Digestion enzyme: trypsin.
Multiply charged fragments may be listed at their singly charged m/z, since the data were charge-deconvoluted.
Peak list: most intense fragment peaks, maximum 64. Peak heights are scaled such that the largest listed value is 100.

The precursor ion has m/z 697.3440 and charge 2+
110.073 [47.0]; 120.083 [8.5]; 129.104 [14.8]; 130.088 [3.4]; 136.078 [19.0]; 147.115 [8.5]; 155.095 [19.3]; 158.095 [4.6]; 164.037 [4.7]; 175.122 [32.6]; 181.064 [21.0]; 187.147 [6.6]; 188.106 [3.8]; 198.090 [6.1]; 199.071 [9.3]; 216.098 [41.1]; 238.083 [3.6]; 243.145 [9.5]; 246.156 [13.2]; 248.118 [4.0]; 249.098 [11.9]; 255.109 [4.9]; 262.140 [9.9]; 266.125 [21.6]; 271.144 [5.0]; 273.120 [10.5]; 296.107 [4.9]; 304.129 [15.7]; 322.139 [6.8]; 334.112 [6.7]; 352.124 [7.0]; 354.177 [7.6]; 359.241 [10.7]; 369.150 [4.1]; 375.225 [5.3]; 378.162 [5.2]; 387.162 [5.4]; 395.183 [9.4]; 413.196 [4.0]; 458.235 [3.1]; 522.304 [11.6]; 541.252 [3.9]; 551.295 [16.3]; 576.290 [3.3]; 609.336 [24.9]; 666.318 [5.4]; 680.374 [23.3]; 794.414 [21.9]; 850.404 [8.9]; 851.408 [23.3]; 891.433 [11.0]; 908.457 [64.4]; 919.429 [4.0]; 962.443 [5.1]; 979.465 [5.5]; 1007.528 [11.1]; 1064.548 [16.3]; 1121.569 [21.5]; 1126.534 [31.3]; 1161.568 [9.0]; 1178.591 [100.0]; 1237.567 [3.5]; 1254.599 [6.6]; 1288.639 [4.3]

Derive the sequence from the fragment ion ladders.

The precursor at m/z 697.3440 with charge 2+ has a neutral mass of 1392.673 Da.

y ladder, starting at 19.018 for water plus a proton, read from the C-terminus:
y2 246.156: +227.138 = a gap that could be A + R, or L/I + N, or Q + V
y3 359.241: +113.085 = L/I
y4 522.304: +163.063 = Y
y5 609.336: +87.032 = S
y6 680.374: +71.038 = A
y7 794.414: +114.040 = N
y8 908.457: +114.043 = N
y9 1007.528: +99.071 = V
y10 1064.548: +57.020 = G
y11 1121.569: +57.021 = G
y12 1178.591: +57.022 = G
Remainder from the last y ion to MH+: 215.09 = a gap that could be N + T, or Q + S

Here is the b series, read from the N-terminus and starting from a proton (1.007):
b2 216.098: +215.091 = a gap that could be N + T, or Q + S
b3 273.120: +57.022 = G
b(n) 387.162: +114.042 = perhaps N, or G + G

Result: (215.091 Da)GGGVNNASYL(227.138 Da), incomplete where a mass is shown. Leu and Ile weigh the same, so both are written L.

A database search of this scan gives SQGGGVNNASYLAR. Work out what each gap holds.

215.091 = SQ (calculated 215.091)
227.138 = AR (calculated 227.138)
The whole peptide comes to 1392.675 Da, against 1392.673 measured.

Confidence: very high, 99%
Matched peaks:
immonium Y: 136.08
y(1)-NH3: 158.10
b(2)-NH3: 199.07
b(2): 216.10
y(2): 246.16
b(3)-H2O: 255.11
b(3): 273.12
int(ASY-H2O): 304.13
int(ASY): 322.14
y(3): 359.24
b(5)-H2O: 369.15
b(5): 387.16
y(4): 522.30
y(5): 609.34
y(6): 680.37
y(7): 794.41
y(8)-NH3: 891.43
y(8): 908.46
y(9): 1007.53
y(10): 1064.55
y(11): 1121.57
y(12)-NH3: 1161.57
y(12): 1178.59
y(13)-H2O: 1288.64